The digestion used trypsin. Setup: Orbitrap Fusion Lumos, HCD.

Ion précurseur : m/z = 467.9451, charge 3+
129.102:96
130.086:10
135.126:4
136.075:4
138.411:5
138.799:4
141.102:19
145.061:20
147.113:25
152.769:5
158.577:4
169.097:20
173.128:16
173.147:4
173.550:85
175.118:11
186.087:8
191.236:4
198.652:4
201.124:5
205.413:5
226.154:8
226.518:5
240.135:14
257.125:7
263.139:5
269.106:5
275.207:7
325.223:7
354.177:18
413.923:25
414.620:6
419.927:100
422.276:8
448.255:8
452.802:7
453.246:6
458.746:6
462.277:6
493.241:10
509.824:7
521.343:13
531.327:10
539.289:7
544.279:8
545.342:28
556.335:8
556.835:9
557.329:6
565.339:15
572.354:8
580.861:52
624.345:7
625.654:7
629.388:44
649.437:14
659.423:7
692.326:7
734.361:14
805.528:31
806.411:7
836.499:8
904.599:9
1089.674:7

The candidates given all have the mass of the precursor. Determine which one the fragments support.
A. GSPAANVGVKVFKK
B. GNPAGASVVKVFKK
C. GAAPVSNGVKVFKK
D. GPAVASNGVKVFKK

Answer: A

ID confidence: high, 99%
Interpreted peaks:
419.927,y12^3+
129.102,y1-18
580.861,y11^2+
629.388,y12^2+
805.528,y7
545.342,y10^2+
147.113,y1
145.061,b2
354.177,internal PAAN
649.437,y5
240.135,internal PAA
521.343,y4
130.086,y1-17
904.599,y8
422.276,y3
257.125,internal AAN
325.223,y5^2+
275.207,y2
509.824,y9^2+
1089.674,y10
452.802,y8^2+
453.246,internal PAANV